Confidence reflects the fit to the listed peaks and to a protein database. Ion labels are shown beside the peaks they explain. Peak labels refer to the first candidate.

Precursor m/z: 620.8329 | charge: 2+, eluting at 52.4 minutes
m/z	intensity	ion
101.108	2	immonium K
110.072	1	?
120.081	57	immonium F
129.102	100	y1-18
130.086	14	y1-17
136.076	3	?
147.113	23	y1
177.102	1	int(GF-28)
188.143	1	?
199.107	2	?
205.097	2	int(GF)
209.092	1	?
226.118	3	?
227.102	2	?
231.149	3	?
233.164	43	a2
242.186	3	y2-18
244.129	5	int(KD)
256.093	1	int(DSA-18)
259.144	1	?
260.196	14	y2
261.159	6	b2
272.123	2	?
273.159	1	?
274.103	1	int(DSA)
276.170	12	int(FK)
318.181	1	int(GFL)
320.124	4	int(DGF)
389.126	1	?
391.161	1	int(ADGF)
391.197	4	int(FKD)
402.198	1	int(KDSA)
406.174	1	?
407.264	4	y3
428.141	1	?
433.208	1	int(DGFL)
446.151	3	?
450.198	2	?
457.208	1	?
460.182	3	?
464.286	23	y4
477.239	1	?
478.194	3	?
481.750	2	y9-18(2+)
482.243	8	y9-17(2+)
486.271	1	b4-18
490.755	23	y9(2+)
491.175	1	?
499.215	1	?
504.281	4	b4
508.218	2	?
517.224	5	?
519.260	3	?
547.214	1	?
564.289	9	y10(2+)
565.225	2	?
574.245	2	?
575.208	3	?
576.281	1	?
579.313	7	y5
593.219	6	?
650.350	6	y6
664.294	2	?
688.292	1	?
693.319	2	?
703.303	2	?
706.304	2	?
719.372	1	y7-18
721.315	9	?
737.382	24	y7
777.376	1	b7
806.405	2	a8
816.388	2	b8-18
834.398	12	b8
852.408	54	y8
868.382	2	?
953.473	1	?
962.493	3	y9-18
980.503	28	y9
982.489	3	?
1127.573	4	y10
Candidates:
* LFKDSADGFLK - almost certain, 99%
Elemental formula: C58H89N13O17 | Calculated monoisotopic mass: 1239.6499 Da | Bond coverage: 10 of 10 | Protein: Serotransferrin (TF, Q29443) | Taxon: Bos taurus | Precursor neutral mass: 1239.651 Da | Peptide ends: one end was not made by the enzyme

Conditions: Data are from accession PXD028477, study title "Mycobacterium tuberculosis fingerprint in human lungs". Species in the dataset: Homo sapiens and Mycobacterium tuberculosis H37Rv. Recorded for this sample: material: exhaled breath condensate; extract: total protein, trypsin digest. enzyme=trypsin. The mass spectrometer used for acquisition was Q Exactive HF-X.